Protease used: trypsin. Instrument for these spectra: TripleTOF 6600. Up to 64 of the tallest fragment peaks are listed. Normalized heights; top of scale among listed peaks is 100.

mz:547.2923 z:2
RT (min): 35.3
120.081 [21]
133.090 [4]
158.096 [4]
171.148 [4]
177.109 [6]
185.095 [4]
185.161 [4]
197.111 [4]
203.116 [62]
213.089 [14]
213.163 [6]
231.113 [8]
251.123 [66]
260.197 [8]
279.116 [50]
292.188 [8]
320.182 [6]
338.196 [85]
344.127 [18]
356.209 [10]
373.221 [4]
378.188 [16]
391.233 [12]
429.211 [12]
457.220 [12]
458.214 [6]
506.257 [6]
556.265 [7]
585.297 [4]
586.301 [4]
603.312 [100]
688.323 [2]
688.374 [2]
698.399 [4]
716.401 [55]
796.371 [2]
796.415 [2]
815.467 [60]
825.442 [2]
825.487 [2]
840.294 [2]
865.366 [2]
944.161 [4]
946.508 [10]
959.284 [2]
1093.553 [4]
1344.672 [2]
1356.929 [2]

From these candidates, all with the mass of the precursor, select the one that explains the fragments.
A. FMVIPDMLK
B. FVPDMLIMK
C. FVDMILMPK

The answer is A.

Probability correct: 0.99
Ion assignments: [(120.081, "imm(F)"), (231.113, "internal-MV"), (251.123, "a2"), (260.197, "y2"), (279.116, "b2"), (344.127, "internal-PDM"), (378.188, "b3"), (391.233, "y3"), (506.257, "y4"), (585.297, "y5-H2O"), (586.301, "y5-NH3"), (603.312, "y5"), (698.399, "y6-H2O"), (716.401, "y6"), (815.467, "y7"), (946.508, "y8")]